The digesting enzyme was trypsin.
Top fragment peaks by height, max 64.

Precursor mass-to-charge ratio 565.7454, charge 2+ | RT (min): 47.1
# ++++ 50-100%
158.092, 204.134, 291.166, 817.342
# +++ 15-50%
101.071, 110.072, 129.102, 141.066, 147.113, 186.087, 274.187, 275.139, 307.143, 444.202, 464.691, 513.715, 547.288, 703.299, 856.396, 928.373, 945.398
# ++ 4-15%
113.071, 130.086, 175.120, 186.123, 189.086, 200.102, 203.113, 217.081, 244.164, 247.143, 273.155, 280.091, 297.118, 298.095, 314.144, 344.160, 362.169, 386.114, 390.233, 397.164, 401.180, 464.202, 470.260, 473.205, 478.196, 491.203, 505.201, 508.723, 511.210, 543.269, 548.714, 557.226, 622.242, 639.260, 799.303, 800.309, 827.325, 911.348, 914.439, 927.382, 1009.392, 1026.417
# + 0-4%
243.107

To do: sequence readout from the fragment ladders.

Since the precursor at m/z 565.7454 has charge 2+, its neutral mass is 1129.476 Da.

y fragments, read from the C-terminus, starting with one water and one proton (19.018):
y1 147.113: +128.095 = K
y2 307.143: +160.030 = C(+57.02)
y3 444.202: +137.059 = H
y4 543.269: +99.067 = V
y5 703.299: +160.030 = C(+57.02)
y6 817.342: +114.043 = N
y7 945.398: +128.056 = Q
What remains between the final y ion and the whole peptide (MH+)? 185.09 = a gap that may be A + N, or G + Q (this step gives no order)

Reading from the N-terminal end, the b series starts at a proton (1.007):
b2 186.087: +185.080 = a gap that may be A + N, or G + Q (this step gives no order)
b3 314.144: +128.057 = Q

These steps get as far as (185.080 Da)QNC[+57.0215]VHC[+57.0215]K, leaving the gaps open.

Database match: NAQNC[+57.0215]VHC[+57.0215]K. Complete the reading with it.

185.080 Da is NA, whose residues add up to 185.080.
Whole peptide: calculated 1129.476 Da, measured 1129.476.

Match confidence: very high, 99%
Explained peaks: 147.11: y1, 307.14: y2, 444.20: y3, 543.27: y4, 703.30: y5, 817.34: y6, 945.40: y7, 473.21: y7^2+, 508.72: y8^2+, 186.09: b2, 314.14: b3, 129.10: y1-18, 130.09: y1-17, 800.31: y6-17, 928.37: y7-17, 464.69: y7-17^2+, 297.12: b3-17, 158.09: a2, 557.23: p-17^2+, 200.10: AQ internal, 243.11: QN internal, 298.10: HC[+57.0215] internal, 397.16: C[+57.0215]VH internal, 511.21: NC[+57.0215]VH internal, 101.07: imm Q, 110.07: imm H